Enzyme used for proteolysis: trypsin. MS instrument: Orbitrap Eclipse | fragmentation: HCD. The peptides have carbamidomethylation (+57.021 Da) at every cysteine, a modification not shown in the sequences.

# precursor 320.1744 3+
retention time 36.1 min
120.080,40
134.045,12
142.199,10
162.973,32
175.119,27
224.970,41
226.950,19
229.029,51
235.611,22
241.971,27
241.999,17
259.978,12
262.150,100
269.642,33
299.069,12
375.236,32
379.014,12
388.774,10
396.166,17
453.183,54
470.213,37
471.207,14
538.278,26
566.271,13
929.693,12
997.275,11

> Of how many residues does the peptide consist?
8 residues in total.

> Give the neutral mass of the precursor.
With 1.00728 as the proton mass, (m/z − 1.00728) × 3 = 957.501 Da.

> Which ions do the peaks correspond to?
175.119  y1 +R
262.150  y2 +S
375.236  y3 +I
471.207  b4
396.166  b3-H2O
453.183  b4-H2O
566.271  b5-H2O
120.080  immonium F

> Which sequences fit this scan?
EFHGIISR 0.99

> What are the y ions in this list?
y1, y2 and y3.

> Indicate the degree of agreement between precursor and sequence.
The mass error is -1.9 ppm, as the calculated m/z is 320.1750.